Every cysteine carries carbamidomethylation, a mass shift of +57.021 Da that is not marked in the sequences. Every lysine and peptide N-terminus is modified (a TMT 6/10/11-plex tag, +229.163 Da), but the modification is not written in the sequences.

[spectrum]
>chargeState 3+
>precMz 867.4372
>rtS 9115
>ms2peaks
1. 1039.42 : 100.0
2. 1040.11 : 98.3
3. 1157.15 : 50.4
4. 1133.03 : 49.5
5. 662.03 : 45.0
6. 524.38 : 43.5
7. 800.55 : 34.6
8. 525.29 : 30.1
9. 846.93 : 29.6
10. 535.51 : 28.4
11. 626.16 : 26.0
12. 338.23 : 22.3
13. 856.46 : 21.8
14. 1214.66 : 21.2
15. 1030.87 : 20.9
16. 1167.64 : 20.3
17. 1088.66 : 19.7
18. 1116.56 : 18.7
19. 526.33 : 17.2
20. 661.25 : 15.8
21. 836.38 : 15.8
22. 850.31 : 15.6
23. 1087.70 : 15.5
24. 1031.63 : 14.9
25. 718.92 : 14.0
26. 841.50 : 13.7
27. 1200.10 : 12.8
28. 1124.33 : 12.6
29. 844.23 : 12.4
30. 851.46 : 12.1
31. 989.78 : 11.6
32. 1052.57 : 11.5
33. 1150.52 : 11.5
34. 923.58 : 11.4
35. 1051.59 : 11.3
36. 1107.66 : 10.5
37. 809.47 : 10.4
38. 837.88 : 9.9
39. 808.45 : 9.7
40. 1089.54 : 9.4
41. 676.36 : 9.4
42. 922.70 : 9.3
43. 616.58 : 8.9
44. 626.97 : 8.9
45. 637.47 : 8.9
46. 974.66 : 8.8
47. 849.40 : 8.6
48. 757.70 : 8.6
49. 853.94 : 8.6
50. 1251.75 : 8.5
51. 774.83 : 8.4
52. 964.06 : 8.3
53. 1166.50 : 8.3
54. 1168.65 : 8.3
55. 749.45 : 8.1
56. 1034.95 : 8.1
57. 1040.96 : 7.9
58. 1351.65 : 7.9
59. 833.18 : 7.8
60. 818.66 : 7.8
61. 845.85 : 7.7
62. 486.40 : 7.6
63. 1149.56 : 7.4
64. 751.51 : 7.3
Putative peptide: QVSAGQTSVYALDENGNLWYR
Match probability: 0.99
Next best: none
PTMs: only the fixed ones; Monoisotopic mass: 2599.2870 Da; Error: +1.1 ppm; Matched intensity: 27%; Cleavages seen: 11 of 20; Protein: Tectonin beta-propeller repeat-containing protein 1 (TECPR1, Q7Z6L1); Protein positions: 1038-1058; Species: Homo sapiens; Precursor neutral mass: 2599.290 Da
Fragment annotation: 338.23 [y2], 524.38 [y3], 626.16 [b10^2], 637.47 [y4], 751.51 [y5], 757.70 [y12^2], 800.55 [b6], 808.45 [y6], 922.70 [y7], 1039.42 [b18^2], 1051.59 [y8], 1087.70 [b9], 1149.56 [y9-17], 1166.50 [y9]

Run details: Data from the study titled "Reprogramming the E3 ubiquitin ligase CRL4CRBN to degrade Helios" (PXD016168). The sample derives from Homo sapiens. The sample: run type: fraction series; strain: Jurkat; material: cells; health: T-cell acute lymphoblastic leukemia cell line; time: 4 hours; tmt channels: vehicle (DMSO) x3, ALV1 1 µM, ALV2 1 µM; fraction: 20. Protein cleavage by trypsin. Fragmentation by CID; spectra measured on Orbitrap Fusion Lumos. Fragment m/z values are accurate only to about 0.5.